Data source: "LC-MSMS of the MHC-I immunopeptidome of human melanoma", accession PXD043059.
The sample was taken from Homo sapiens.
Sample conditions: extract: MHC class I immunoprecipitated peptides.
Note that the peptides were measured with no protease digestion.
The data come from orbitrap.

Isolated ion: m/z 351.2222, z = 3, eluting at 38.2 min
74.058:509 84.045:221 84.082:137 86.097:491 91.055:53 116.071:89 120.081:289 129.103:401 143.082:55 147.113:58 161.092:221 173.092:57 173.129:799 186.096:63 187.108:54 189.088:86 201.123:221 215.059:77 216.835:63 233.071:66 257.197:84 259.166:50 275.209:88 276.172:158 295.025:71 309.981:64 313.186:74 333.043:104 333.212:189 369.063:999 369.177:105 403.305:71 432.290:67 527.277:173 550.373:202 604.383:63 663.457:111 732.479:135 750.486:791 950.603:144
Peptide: TSISIFKKK (0.99)
Chemical formula: C49H86N12O13 | Precursor error: +1.0 ppm | Explained intensity: 44% | Bond coverage: 8 of 8 | From protein: Kremen protein 1 (KREMEN1, Q96MU8) | Taxon: Homo sapiens | Measured neutral mass: 1050.645 Da | Residues the ladder does not order: none
Peak identities:
m/z 84.082: Imm-K-NH3
m/z 86.097: Imm-L/I
m/z 120.081: Imm-F
m/z 129.103: y1-H2O
m/z 147.113: y1
m/z 161.092: a2
m/z 189.088: b2
m/z 257.197: y2-H2O
m/z 275.209: y2
m/z 403.305: y3
m/z 432.290: y7²⁺
m/z 550.373: y4
m/z 663.457: y5
m/z 732.479: y6-H2O
m/z 750.486: y6
m/z 950.603: y8